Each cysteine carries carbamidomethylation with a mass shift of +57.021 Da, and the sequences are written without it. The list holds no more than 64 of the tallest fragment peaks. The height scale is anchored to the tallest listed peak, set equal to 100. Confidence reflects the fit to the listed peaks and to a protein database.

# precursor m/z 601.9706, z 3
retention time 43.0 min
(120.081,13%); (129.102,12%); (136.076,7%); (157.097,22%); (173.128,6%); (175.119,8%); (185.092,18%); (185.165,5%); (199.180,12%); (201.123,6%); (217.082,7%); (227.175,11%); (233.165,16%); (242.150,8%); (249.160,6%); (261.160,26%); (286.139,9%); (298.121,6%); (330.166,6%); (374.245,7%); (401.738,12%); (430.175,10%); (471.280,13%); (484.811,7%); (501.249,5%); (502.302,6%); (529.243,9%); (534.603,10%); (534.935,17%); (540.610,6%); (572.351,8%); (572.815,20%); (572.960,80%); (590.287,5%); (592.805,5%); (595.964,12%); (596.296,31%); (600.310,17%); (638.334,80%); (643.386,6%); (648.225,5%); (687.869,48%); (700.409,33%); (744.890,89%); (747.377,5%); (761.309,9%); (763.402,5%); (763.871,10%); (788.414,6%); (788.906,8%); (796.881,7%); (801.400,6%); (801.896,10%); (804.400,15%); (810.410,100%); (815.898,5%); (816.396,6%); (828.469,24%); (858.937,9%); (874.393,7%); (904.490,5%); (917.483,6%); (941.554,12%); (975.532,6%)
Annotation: 810.410 is y13²⁺, 744.890 is y12²⁺, 572.960 is y14³⁺, 638.334 is y10²⁺, 687.869 is y11²⁺, 596.296 is prec-NH3³⁺, 261.160 is int. FI, 157.097 is a2, 572.815 is y9²⁺, 185.092 is b2, 233.165 is int. FI-CO, 120.081 is immonium F, 401.738 is y6²⁺, 595.964 is prec-H2O³⁺, 801.896 is y13-NH3²⁺, 430.175 is b4, 858.937 is y14²⁺, 529.243 is b5, 175.119 is y1, 298.121 is b3-H2O, 540.610 is y13³⁺, 801.400 is y13-H2O²⁺, 501.249 is a5
Candidates: {"SPMNVMNVENPFIRR": "very strong, 99%"}
Mods: none
Theoretical neutral mass: 1802.8920 Da
Backbone bonds with an ion: 8 of 14
Measured neutral mass: 1802.890 Da
Residues whose order the peaks leave open: N7-E9, N10-R14

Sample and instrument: Experimental condition: run type: standard. Tandem mass spectra were obtained by HCD. These are synthetic peptides, not a digest.